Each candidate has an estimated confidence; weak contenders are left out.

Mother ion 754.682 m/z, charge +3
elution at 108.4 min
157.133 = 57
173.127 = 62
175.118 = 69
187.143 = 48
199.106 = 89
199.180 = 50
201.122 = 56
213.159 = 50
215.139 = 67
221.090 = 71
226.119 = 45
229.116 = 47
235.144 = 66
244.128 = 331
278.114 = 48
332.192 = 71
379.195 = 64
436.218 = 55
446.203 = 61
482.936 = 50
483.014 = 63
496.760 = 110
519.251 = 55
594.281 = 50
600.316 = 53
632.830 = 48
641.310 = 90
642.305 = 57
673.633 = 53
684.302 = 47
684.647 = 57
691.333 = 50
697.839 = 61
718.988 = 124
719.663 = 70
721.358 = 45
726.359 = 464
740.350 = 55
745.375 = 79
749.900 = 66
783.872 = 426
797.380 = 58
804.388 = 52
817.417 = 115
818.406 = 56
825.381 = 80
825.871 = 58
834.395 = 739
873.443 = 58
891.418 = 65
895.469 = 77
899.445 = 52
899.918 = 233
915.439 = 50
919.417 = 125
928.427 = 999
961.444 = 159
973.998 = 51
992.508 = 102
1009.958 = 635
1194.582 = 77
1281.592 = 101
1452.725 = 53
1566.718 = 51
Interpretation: SGVYGMTN[Deamidated]GISSDFRDIENAK
Assignment confidence: 99%
Modifications: deamidation on N8
Share of listed intensity explained: 61%
Bond coverage: 10 of 20
Observed mass: 2261.024 Da
What each peak is: y17^2 = 928.427 | y15^2 = 834.395 | y18^2 = 1009.958 | y13^2 = 726.359 | y14^2 = 783.872 | b3 = 244.128 | y16^2 = 899.918 | y17-H2O^2 = 919.417 | y8^2 = 496.760 | y8 = 992.508 | y11^2 = 641.310 | y10 = 1194.582 | int YG = 221.090 | y3 = 332.192 | b5-H2O = 446.203 | y2-NH3 = 201.122 | int DI = 229.116 | b3-H2O = 226.119

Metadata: The sample: material: cell lysate; treatment: vehicle (DMSO); time: 4 h. The peptides come from proteins digested with trypsin. Instrument of acquisition: Orbitrap Fusion.